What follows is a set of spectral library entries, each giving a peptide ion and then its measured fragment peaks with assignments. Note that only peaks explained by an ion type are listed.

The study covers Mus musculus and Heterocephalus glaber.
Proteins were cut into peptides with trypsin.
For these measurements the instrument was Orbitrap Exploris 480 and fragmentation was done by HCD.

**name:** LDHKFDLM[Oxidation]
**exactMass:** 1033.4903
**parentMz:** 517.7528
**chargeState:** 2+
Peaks
(110.072;0.41) immonium H
(120.081;1.00) immonium F
(166.053;0.65) y1
(201.124;0.20) a2
(215.141;0.10) y2-CH4SO
(229.121;0.11) b2
(279.138;0.15) y2
(348.165;0.10) b3-H2O
(366.178;0.19) b3
(371.697;0.43) y6-CH4SO++
(378.689;0.14) b6++
(381.190;0.08) int DHK
(403.695;0.32) y6++
(429.210;0.14) y7-CH4SO++
(452.201;0.10) y7-H2O++
(461.212;0.19) y7++
(476.262;0.08) b4-H2O
(477.238;0.10) b4-NH3
(494.272;0.11) b4
(508.741;0.09) p-H2O++
(528.256;0.28) int DHKF
(641.340;0.31) b5
(669.332;0.23) y5
(738.353;0.16) b6-H2O
(756.371;0.33) b6
(806.391;0.17) y6
(869.455;0.13) b7
(921.411;0.12) y7
$$$$
Chance of being right: 0.99